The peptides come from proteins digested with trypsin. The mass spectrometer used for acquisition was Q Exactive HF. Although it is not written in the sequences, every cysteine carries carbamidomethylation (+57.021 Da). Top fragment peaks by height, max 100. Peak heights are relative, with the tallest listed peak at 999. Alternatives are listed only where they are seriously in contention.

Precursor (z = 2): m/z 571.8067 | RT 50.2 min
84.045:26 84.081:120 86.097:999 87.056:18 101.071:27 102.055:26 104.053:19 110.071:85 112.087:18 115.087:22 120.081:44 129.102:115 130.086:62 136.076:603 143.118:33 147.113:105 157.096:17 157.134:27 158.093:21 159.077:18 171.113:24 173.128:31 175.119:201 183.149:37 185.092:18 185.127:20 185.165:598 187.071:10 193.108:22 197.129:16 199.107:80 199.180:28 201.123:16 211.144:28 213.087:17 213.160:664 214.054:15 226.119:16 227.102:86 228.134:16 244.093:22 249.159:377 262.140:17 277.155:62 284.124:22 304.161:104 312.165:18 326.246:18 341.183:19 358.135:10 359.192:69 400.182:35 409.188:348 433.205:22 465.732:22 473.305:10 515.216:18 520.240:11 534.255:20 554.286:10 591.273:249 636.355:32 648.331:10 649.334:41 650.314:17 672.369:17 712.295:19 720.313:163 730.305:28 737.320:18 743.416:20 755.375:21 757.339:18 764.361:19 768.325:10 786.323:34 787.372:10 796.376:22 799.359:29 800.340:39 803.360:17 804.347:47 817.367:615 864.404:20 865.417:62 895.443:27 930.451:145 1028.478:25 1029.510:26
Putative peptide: IVLPEGTEER
Match confidence: 0.99
Modified residues: none | Elemental formula: C49H83N13O18 | Calculated mass: 1141.5979 Da | Explained intensity: 63% | Bond coverage: 8 of 9 | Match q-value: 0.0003 | Stretches of unproven order: I1-V2
Annotation: 175.119 is y1, 304.161 is y2, 433.205 is y3, 534.255 is y4, 591.273 is y5, 720.313 is y6, 817.367 is y7, 409.188 is y7^2+, 930.451 is y8, 465.732 is y8^2+, 213.160 is b2, 326.246 is b3, 158.093 is y1-NH3, 799.359 is y7-H2O, 800.340 is y7-NH3, 400.182 is y7-H2O^2+, 185.165 is a2, 159.077 is int GT, 183.149 is int LP-CO, 187.071 is int EG, 199.107 is int PE-CO, 211.144 is int LP, 227.102 is int PE, 284.124 is int PEG, 84.045 is immonium E-H2O, 86.097 is immonium L/I, 102.055 is immonium E, 112.087 is immonium R-NH3